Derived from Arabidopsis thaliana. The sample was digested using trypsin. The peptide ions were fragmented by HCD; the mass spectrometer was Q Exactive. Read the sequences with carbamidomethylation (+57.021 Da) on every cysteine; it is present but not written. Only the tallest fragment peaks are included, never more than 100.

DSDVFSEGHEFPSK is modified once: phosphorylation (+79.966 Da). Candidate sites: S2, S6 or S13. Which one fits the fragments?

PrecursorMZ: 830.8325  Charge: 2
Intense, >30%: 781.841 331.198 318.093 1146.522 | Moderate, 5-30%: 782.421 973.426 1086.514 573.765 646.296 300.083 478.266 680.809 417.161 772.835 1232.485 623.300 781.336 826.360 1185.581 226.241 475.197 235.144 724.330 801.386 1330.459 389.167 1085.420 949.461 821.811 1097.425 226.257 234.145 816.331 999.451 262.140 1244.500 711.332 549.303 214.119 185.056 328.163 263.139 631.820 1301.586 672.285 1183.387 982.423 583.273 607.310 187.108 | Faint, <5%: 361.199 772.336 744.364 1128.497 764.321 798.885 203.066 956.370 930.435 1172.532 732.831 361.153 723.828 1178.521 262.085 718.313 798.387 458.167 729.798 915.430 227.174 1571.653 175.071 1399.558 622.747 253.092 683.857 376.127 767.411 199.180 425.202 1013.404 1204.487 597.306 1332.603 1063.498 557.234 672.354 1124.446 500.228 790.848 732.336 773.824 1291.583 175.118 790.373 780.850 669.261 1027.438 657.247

The peptide is DSDVFS[Phospho]EGHEFPSK, with the modification on S6. ion(s): b3 at 318.093, b4 at 417.161 and y9 at 1097.425 | fits: S6 | does not fit: S2. Compatible with y3 at 331.198, y4 at 478.266 and y7 at 801.386: S6. Not compatible: S13.

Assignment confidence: high, 99%
Interpreted peaks: 234.145 [y2], 331.198 [y3], 478.266 [y4], 607.310 [y5], 744.364 [y6], 801.386 [y7], 930.435 [y8], 1097.425 [y9], 1244.500 [y10], 622.747 [y10^2+], 672.285 [y11^2+], 729.798 [y12^2+], 203.066 [b2], 318.093 [b3], 417.161 [b4], 1183.387 [b10], 1330.459 [b11], 999.451 [y9-98], 500.228 [y9-98^2+], 1146.522 [y10-98], 573.765 [y10-98^2+], 623.300 [y11-98^2+], 680.809 [y12-98^2+], 724.330 [y13-98^2+], 764.321 [y13-18^2+], 185.056 [b2-18], 300.083 [b3-18], 956.370 [b9-98], 1085.420 [b10-98], 1232.485 [b11-98], 175.071 [a2], 389.167 [a4], 781.841 [prec-98^2+], 821.811 [prec-18^2+]